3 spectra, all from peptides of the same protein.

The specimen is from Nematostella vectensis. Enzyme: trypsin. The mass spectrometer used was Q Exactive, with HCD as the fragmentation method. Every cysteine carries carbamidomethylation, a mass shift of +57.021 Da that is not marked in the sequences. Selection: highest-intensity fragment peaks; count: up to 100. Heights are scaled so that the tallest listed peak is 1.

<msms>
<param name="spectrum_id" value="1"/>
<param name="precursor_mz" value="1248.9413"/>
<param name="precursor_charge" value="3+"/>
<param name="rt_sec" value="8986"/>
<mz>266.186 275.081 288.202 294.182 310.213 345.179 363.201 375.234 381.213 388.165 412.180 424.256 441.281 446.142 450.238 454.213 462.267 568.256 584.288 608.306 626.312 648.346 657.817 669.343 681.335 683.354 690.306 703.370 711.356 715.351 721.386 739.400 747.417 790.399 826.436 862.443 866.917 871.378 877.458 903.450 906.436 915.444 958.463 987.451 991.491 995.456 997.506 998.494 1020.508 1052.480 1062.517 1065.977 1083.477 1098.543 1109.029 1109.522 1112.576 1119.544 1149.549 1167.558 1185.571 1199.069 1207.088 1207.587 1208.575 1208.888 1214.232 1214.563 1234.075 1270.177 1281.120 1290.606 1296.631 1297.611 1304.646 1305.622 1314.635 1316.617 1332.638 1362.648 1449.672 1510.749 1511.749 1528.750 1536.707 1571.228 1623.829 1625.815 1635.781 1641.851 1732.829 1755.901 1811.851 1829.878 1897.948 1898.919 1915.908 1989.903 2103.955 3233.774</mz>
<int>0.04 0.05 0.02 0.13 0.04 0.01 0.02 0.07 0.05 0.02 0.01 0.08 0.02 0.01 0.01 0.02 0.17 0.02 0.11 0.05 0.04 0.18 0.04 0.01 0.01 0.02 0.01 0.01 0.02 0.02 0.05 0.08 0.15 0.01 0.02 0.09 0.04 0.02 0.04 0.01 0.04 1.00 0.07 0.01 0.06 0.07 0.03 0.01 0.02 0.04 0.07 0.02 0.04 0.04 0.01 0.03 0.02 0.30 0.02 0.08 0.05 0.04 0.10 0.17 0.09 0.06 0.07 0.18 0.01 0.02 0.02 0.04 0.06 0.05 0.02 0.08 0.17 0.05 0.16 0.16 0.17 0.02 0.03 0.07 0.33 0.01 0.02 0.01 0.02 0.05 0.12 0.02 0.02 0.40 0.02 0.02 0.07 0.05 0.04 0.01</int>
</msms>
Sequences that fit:
#1 SN[Deamidated]GLGPVLSGNTSFPVINCPPVSSGWGAEDVWSSLR: 90%
Identified fragments: internal NC = 275.08, y2+ = 288.20, internal PPV = 294.18, internal PVL = 310.21, y3+ = 375.23, internal PPVS = 381.21, internal INC = 388.17, b5-H2O+ = 412.18, internal PVIN = 424.26, internal CPPV = 454.21, y4+ = 462.27, internal PVINC = 584.29, b7-H2O+ = 608.31, b7+ = 626.31, y5+ = 648.35, internal PVINCP = 681.34, b8-H2O+ = 721.39, b8+ = 739.40, y6+ = 747.42, b9+ = 826.44, y7+ = 862.44, y16++ = 866.92, y17-H2O++ = 906.44, y17++ = 915.44, y8+ = 991.49, y18++ = 995.46, b11+ = 997.51, y19++ = 1052.48, y9+ = 1062.52, b12+ = 1098.54, y20++ = 1109.03, y20++ iso1 = 1109.52, y10+ = 1119.54, y21-H2O++ = 1149.55, b13-H2O+ = 1167.56, b13+ = 1185.57, y22++ = 1207.09, y22++ iso1 = 1207.59, a14+ = 1304.65, y11+ = 1305.62, b14-H2O+ = 1314.64, b14+ = 1332.64, y12+ = 1362.65, y13+ = 1449.67, b16-H2O+ = 1510.75, b16-NH3+ = 1511.75, b16+ = 1528.75, y14+ = 1536.71, b17-H2O+ = 1623.83, y15+ = 1635.78, b17+ = 1641.85, y16+ = 1732.83, b18+ = 1755.90, y17-H2O+ = 1811.85, y17+ = 1829.88, b19-NH3+ = 1898.92, b19+ = 1915.91, y18+ = 1989.90, y19+ = 2103.96

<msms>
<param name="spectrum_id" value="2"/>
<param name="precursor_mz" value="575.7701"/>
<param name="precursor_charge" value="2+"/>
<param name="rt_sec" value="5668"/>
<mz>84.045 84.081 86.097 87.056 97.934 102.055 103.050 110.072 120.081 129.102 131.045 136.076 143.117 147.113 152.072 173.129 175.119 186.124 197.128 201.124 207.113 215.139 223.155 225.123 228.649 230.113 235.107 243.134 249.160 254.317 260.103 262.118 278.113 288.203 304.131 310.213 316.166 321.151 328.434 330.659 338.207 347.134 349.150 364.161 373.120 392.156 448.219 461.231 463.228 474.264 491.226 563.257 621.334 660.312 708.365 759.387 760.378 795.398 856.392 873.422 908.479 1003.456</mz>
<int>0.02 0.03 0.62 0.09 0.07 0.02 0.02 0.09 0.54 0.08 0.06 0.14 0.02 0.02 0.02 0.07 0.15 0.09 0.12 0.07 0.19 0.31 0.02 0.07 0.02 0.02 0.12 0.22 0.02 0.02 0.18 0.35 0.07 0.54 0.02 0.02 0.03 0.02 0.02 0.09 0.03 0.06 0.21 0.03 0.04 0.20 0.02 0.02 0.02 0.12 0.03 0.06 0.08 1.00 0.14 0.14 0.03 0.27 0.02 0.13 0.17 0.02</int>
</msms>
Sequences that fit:
#1 [Carbamyl]-SFNVPCDLR: 90%
Identified fragments: imm. L/I = 86.10, imm. N = 87.06, a1+ = 103.05, imm. F = 120.08, b1+ = 131.05, y1+ = 175.12, internal VP = 197.13, b2-H2O+ = 260.10, internal FN = 262.12, b2+ = 278.11, y2+ = 288.20, y5++ = 330.66, a3+ = 364.16, internal PCD = 373.12, b3+ = 392.16, a4+ = 463.23, b4+ = 491.23, y4+ = 563.26, y5+ = 660.31, y6+ = 759.39, y7-NH3+ = 856.39, y7+ = 873.42, y8-NH3+ = 1003.46

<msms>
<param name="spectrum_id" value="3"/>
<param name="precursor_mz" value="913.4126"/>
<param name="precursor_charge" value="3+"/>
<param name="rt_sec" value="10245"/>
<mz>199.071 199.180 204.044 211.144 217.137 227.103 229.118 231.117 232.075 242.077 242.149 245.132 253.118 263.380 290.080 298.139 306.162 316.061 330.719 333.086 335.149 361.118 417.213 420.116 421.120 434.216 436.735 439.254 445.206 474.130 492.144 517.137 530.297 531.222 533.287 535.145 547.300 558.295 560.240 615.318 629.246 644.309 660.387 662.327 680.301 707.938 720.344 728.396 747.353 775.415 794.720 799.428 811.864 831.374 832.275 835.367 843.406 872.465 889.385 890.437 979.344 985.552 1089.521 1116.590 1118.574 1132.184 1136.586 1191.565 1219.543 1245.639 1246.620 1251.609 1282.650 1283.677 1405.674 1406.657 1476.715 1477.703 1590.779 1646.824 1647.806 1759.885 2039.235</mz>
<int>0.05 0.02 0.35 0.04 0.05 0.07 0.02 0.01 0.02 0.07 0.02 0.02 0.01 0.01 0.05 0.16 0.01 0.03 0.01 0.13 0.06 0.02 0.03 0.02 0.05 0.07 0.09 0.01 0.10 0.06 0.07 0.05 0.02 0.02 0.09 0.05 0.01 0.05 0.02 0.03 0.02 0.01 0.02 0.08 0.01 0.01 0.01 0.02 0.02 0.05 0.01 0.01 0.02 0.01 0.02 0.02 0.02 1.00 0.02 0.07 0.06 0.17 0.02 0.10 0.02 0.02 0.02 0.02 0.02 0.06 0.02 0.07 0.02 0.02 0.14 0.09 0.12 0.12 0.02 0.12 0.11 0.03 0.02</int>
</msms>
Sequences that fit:
#1 [Carbamyl]-CESDPEAFIGIACEMIPLEVVCR: 90%
Identified fragments: b1+ = 204.04, internal IP = 211.14, internal MI-CO = 217.14, internal PE = 227.10, internal EV = 229.12, internal AC = 232.08, internal GIA = 242.15, internal MI = 245.13, internal CE = 290.08, internal PEA = 298.14, b2+ = 333.09, y2+ = 335.15, internal ACE = 361.12, b3+ = 420.12, internal CEM = 421.12, y3+ = 434.22, y7++ = 436.74, internal PLEV = 439.25, internal PEAF = 445.21, b4-H2O+ = 517.14, y4+ = 533.29, b4+ = 535.15, internal PEAFI = 558.30, y5-H2O+ = 644.31, y5+ = 662.33, y6+ = 775.42, b7+ = 832.28, y7+ = 872.47, b8+ = 979.34, y8+ = 985.55, y9+ = 1116.59, y10+ = 1245.64, y11+ = 1405.67, y12+ = 1476.72, y14+ = 1646.82, y15+ = 1759.89

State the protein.
PurE domain-containing protein (NEMVEDRAFT_v1g142804, A7T273).

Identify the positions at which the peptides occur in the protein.
CESDPEAFIGIACEMIPLEVVCR (77-99), SFNVPCDLR (287-295), SNGLGPVLSGNTSFPVINCPPVSSGWGAEDVWSSLR (329-364).

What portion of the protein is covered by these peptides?
The sequence coverage is 68 of 421 residues, equal to 16%.